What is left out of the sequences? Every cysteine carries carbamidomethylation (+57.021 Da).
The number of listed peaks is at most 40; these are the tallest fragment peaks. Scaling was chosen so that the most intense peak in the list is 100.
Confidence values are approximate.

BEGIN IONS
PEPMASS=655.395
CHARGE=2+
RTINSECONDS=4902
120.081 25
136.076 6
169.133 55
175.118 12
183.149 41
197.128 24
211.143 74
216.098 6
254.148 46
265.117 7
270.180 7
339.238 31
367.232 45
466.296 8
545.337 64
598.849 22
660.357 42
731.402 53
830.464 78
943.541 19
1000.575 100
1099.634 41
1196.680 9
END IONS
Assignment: LPVGIVAN(deam)GVLTR
Match probability: 0.99
Could also be: nothing close
Modified residues: deamidation on N8
Molecular formula: C59H104N16O17
Calculated mass: 1308.7765 Da
Backbone bonds with an ion: 9 of 12
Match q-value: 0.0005
Precursor neutral mass: 1308.775 Da
Order not fixed by the main ion series: G9-T12
Annotation: y1 175.12, y5 545.34, y6 660.36, y7 731.40, y8 830.46, y9 943.54, y10 1000.58, y11 1099.63, y12 1196.68, y12++ 598.85, b2 211.14, b4 367.23, a2 183.15, a4 339.24, internal-PV-CO 169.13, internal-PV 197.13, internal-PVG 254.15, internal-VGI 270.18, internal-PVGIV 466.30

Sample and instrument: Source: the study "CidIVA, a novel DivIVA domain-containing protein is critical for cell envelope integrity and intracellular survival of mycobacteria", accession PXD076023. FLAG immunoprecipitation from cell lysates; reduction with TCEP, alkylation with iodoacetamide, trypsin digestion 16 h at 37 °C, C18 cleanup; LC-MS/MS on Orbitrap, Proteome Discoverer results. Conditions of this sample: organism: Mycobacterium smegmatis; material: cell lysate immunoprecipitate; treatment: anti-FLAG pull-down; time: 12 h growth. Digested with trypsin. Instrument used: orbitrap. Fragmentation used: HCD.